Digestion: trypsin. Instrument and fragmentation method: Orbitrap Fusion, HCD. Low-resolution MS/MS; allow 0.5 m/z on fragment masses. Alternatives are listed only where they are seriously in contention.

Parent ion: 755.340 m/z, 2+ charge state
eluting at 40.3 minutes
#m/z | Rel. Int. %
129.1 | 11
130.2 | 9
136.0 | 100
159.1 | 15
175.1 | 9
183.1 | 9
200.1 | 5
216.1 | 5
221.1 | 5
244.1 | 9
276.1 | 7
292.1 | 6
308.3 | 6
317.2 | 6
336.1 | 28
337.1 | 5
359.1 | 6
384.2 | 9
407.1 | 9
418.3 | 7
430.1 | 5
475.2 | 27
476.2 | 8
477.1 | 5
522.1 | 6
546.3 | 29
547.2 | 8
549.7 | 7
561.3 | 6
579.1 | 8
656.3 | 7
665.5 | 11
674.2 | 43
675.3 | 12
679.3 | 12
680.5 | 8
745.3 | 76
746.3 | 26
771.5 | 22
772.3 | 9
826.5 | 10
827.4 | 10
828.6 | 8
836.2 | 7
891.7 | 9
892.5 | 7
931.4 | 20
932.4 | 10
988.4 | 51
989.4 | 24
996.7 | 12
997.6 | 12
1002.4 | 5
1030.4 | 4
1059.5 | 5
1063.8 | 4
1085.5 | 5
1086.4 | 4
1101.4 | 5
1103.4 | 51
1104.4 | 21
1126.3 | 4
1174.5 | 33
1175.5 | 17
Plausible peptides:
  DGYADGWAQAGTARA (99%)
Chemical formula: C64H92N20O23; Explained intensity: 67%; Bond coverage: 10 of 14; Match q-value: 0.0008; Measured neutral mass: 1508.665 Da; Residues the ladder does not order: D1-Y3, A13-A15
Ions assigned: 136.0 imm Y | 159.1 imm W | 317.2 y3 | 336.1 b3 | 407.1 b4 | 418.3 y4 | 475.2 y5 | 476.2 y5 isotope | 522.1 b5 | 546.3 y6 | 547.2 y6 isotope | 561.3 b6-H2O | 579.1 b6 | 656.3 y7-H2O | 674.2 y7 | 675.3 y7 isotope | 745.3 y8 | 836.2 b8 | 931.4 y9 | 932.4 y9 isotope | 988.4 y10 | 989.4 y10 isotope | 1085.5 y11-H2O | 1103.4 y11 | 1104.4 y11 isotope | 1174.5 y12 | 1175.5 y12 isotope